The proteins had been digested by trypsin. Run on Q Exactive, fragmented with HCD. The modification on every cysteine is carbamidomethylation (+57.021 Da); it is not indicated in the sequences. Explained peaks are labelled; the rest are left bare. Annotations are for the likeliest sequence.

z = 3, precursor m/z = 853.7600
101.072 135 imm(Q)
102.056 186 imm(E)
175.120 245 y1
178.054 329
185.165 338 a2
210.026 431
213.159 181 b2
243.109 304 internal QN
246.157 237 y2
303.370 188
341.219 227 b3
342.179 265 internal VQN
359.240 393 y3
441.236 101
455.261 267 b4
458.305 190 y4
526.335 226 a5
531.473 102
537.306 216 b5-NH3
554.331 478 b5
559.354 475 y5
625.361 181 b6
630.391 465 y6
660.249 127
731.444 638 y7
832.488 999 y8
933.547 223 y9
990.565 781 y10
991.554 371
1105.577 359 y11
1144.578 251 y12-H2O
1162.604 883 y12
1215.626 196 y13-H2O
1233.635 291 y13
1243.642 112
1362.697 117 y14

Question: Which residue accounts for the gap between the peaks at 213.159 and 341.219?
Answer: Measured gap 128.060 versus residue mass 128.059: a match to glutamine (Q).

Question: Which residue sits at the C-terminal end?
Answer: Arginine, i.e. R.

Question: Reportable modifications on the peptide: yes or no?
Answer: No modifications to list.

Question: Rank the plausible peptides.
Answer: LVQNVANNTNEEAGDGTTTATVLAR
ID confidence: 99%
Other candidates: none

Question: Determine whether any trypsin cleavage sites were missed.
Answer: No missed sites.

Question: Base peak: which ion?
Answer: At m/z 832.488 the ion is y8, which denotes the last 8 residues (TTATVLAR), charge 1+.